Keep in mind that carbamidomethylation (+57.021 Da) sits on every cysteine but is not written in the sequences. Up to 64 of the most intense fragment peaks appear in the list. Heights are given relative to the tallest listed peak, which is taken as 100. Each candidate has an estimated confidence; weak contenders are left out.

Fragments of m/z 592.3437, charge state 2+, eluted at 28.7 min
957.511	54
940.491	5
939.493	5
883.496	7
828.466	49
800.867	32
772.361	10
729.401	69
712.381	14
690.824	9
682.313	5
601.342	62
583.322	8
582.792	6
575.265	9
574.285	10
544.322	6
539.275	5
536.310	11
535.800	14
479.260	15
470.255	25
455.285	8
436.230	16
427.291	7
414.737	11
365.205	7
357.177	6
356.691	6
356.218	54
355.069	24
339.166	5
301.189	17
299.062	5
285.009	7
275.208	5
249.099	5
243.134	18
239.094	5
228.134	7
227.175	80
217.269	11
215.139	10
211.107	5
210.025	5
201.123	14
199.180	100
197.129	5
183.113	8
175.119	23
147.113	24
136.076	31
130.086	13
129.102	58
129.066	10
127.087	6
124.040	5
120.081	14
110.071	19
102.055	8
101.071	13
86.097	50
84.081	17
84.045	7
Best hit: LLEVQGSRPGK [99%]
PTMs: none
Formula: C51H90N16O16
Monoisotopic mass: 1182.6721 Da
Precursor error: +0.7 ppm
Matched intensity: 72%
Bonds covered: 8 of 10
Neutral mass: 1182.673 Da
Matched peaks:
* 199.180 = a2
* 227.175 = b2
* 729.401 = y7
* 601.342 = y6
* 129.102 = y1-H2O
* 957.511 = y9
* 356.218 = b3
* 86.097 = imm. L/I
* 828.466 = y8
* 470.255 = y9-H2O^2
* 147.113 = y1
* 243.134 = internal LE
* 301.189 = y3
* 84.081 = imm. K-NH3
* 479.260 = y9^2
* 535.800 = y10^2
* 712.381 = y7-NH3
* 130.086 = y1-NH3
* 101.071 = imm. Q
* 414.737 = y8^2
* 215.139 = internal LE-CO
* 455.285 = b4
* 102.055 = imm. E
* 84.045 = imm. E-H2O
* 365.205 = y7^2
* 883.496 = b8
* 427.291 = a4
* 228.134 = internal VQ
* 544.322 = y5
* 356.691 = y7-NH3^2
* 357.177 = internal EVQ
* 940.491 = y9-NH3
* 339.166 = internal EVQ-H2O
* 939.493 = y9-H2O

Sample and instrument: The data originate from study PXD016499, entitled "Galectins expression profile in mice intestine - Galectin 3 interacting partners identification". Organism(s): Mus musculus. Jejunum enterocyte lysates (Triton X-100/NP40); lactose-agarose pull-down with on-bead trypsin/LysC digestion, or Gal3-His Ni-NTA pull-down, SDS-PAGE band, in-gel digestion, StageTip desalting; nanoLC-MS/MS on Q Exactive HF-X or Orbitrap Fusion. Sample details: strain: C57BL/6; material: jejunum enterocytes. Enzyme used for proteolysis: trypsin. Fragmentation method: HCD.